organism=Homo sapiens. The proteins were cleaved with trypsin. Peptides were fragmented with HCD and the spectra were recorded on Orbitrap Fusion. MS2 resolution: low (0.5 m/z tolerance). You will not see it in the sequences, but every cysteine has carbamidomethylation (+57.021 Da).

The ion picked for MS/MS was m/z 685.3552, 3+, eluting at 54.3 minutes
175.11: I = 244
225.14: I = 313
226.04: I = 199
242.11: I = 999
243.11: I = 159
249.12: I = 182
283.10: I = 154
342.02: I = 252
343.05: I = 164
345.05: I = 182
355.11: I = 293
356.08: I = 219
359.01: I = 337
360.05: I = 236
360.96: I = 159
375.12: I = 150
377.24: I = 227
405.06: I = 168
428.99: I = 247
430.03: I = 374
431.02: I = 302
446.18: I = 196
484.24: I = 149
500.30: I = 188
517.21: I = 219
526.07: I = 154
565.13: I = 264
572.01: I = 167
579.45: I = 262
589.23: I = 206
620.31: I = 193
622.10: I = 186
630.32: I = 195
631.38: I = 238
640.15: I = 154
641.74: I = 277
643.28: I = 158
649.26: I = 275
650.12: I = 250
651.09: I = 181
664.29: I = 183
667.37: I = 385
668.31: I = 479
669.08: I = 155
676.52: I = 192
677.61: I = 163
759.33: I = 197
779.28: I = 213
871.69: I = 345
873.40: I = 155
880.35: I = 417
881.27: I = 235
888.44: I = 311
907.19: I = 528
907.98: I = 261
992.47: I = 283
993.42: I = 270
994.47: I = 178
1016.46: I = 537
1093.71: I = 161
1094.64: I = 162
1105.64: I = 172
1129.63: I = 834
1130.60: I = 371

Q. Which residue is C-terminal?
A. Arginine, i.e. R.

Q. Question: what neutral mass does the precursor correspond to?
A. Take the m/z, subtract 1.00728, multiply what remains by 3, and you get 2053.044 Da.

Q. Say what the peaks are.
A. 175.11: y1 | 225.14: b2-NH3 | 242.11: b2 | 589.23: b11(2+) | 622.10: y11(2+) | 871.69: y16(2+) | 907.19: y17(2+) | 992.47: y9 | 1105.64: y10

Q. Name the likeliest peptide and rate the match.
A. LQAGDEVVHINEVTLSSSR
Reliability: confident